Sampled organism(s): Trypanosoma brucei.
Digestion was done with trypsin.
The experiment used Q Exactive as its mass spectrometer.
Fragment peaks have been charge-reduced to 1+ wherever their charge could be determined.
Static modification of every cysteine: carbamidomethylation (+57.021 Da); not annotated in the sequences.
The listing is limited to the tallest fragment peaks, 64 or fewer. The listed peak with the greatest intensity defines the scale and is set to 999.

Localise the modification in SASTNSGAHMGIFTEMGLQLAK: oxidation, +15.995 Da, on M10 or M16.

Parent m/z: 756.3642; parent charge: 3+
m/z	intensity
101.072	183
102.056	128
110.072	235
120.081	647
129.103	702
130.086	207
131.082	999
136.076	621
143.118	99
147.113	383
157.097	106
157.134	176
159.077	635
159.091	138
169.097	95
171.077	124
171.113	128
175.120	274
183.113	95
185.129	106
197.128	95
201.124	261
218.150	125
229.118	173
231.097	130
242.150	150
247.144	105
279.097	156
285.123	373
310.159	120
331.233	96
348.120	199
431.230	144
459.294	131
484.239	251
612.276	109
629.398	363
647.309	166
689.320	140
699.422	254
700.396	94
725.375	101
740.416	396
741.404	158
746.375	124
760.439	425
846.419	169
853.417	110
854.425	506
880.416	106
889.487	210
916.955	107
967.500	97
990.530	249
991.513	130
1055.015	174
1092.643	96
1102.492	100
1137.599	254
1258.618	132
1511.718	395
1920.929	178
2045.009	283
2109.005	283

Putting the modification on M10 matches y7 at 760.439, y9 at 990.530 and y10 at 1137.599; putting it on M16 does not. Site: M10. Peptide: SASTNSGAHM(ox)GIFTEMGLQLAK.

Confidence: 99%
Peaks accounted for: y1 at 147.113, y2 at 218.150, y3 at 331.233, y4 at 459.294, y6 at 629.398, y7 at 760.439, y8 at 889.487, y9 at 990.530, y10 at 1137.599, y18 at 1920.929, y20 at 2109.005, y20++ at 1055.015, b2 at 159.077, y1-H2O at 129.103, y1-NH3 at 130.086, y2-NH3 at 201.124, y20-CH4SO at 2045.009, a2 at 131.082, int. GI-CO at 143.118, int. LA-CO at 157.134, int. GI at 171.113, int. LA at 185.129, int. TE at 231.097, int. LQ at 242.150, immonium Q at 101.072, immonium E at 102.056, immonium H at 110.072, immonium F at 120.081